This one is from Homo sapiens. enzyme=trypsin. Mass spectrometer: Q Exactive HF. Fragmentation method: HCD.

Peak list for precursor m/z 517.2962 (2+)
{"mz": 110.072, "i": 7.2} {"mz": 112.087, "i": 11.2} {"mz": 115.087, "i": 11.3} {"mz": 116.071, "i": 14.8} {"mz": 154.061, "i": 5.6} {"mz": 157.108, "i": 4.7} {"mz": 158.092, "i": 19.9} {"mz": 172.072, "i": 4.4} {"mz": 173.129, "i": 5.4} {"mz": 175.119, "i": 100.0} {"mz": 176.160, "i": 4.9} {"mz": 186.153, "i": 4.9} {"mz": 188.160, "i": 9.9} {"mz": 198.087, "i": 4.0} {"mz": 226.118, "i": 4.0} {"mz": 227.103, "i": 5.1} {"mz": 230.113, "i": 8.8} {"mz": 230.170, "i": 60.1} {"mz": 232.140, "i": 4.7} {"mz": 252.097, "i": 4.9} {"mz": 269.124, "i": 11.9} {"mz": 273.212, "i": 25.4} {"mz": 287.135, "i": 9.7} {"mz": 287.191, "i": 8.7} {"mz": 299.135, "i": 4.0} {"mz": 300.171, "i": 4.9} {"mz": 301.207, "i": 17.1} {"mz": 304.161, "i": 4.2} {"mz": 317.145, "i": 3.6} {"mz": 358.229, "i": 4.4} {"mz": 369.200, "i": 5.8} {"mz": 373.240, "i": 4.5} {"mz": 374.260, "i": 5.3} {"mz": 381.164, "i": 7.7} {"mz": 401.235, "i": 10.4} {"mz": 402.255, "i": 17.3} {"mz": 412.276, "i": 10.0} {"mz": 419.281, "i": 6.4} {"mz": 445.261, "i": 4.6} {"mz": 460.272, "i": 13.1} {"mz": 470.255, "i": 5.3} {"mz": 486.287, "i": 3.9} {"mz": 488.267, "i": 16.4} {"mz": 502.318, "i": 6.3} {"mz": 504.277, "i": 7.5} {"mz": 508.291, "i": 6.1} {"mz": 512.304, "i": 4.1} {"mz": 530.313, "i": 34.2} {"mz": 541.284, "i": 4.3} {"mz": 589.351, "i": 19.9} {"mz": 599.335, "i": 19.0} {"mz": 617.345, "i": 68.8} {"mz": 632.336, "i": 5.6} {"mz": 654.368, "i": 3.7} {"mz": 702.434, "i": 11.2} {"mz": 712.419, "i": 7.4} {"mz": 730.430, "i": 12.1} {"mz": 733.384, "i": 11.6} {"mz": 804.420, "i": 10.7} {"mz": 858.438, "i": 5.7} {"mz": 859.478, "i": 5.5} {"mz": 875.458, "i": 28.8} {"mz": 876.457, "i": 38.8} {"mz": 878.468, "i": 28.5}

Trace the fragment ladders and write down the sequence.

A precursor at m/z 517.2962 with charge 2+ means a neutral mass of 1032.578 Da.

y series read C-terminus first; origin at water plus a proton (19.018):
y1 175.119: +156.101 = R
y2 304.161: +129.042 = E
y4 504.277: +200.116 = a gap that fits L/I + S, or T + V (order open)
y5 632.336: +128.059 = Q
y6 733.384: +101.048 = T
What remains between the final y ion and the whole peptide (MH+)? 300.20 = A with the terminal +229.16

The b ladder begins at 1.007 (a proton) and is read from the N-terminus:
b1 301.207: +300.200 = A with the terminal +229.16
b2 402.255: +101.048 = T
b3 530.313: +128.058 = Q
b4 617.345: +87.032 = S
b5 730.430: +113.085 = L/I
b6 859.478: +129.048 = E
How far from the last b ion to MH+ minus water? 156.10 = R

The peptide in the match is (+229.16)-ATQSIER, at 1032.577 Da by calculation. The mass differences alone cannot distinguish L from I.

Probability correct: 0.99
Peak identities: 175.119 = y1, 617.345 = b4, 230.170 = whole tag, 530.313 = b3, 273.212 = a1, 158.092 = y1-NH3, 589.351 = a4, 599.335 = b4-H2O, 402.255 = b2, 301.207 = b1, 730.430 = b5, 733.384 = y6, 112.087 = immonium R-NH3, 702.434 = a5, 287.135 = y2-NH3, 230.113 = int. TQ, 504.277 = y4, 712.419 = b5-H2O, 502.318 = a3, 508.291 = prec-H2O(2+), 632.336 = y5, 859.478 = b6, 374.260 = a2, 157.108 = y1-H2O, 304.161 = y2, 512.304 = b3-H2O, 299.135 = int. TQS-H2O, 317.145 = int. TQS